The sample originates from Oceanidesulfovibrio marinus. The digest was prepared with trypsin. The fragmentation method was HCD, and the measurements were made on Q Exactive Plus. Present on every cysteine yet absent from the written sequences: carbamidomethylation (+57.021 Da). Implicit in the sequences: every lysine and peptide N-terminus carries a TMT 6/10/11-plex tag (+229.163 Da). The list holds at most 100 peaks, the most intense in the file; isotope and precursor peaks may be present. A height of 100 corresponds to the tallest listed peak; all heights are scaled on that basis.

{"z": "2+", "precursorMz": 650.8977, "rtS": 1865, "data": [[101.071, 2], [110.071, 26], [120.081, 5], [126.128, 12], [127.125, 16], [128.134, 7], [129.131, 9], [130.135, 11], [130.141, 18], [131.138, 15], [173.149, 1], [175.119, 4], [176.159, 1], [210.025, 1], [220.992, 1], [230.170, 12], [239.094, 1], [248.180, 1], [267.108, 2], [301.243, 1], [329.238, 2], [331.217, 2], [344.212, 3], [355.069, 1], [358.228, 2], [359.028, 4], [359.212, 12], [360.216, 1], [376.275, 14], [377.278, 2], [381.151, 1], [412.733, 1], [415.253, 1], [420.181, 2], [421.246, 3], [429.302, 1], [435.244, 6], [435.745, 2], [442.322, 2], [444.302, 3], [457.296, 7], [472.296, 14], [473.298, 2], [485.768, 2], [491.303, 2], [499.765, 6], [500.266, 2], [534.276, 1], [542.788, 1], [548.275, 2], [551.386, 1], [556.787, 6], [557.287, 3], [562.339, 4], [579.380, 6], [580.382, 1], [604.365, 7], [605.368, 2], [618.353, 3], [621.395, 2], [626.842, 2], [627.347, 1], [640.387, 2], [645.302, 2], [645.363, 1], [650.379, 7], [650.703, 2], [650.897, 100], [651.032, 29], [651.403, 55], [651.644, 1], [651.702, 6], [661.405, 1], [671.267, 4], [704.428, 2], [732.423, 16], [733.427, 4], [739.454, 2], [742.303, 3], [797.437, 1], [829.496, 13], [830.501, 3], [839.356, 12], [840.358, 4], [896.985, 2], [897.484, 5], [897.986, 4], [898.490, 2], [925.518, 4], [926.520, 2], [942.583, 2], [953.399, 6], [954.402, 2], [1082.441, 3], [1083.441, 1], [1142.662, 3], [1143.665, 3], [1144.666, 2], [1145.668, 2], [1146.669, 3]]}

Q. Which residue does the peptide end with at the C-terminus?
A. Lysine (K)

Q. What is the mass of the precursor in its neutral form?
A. Mass (neutral) 1299.781 Da, computed as (m/z − 1.00728) × 2.

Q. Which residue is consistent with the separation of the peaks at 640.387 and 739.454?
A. With a residue mass of 99.068, valine (V) matches the gap of 99.067.

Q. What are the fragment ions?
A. 376.275 = y1; 491.303 = y2; 562.339 = y3; 661.405 = y4; 829.496 = y6; 415.253 = y6^2; 942.583 = y7; 359.212 = b1; 472.296 = b2; 640.387 = b4; 739.454 = b5; 925.518 = b7; 331.217 = a1; 444.302 = a2; 650.897 = precursor^2; 230.170 = intact tag; 126.128 = tag reporter; 127.125 = tag reporter; 128.134 = tag reporter; 129.131 = tag reporter; 130.135 = tag reporter; 130.141 = tag reporter; 131.138 = tag reporter; 360.216 = b1+i; 377.278 = y1+i; 473.298 = b2+i; 651.403 = precursor^2+i; 830.501 = y6+i; 926.520 = b7+i

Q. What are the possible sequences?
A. ELPAVADK, 99%

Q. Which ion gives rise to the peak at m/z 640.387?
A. Assignment for m/z 640.387: b4, i.e. the first 4 residues (ELPA), charge 1+.

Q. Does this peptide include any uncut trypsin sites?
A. No missed sites.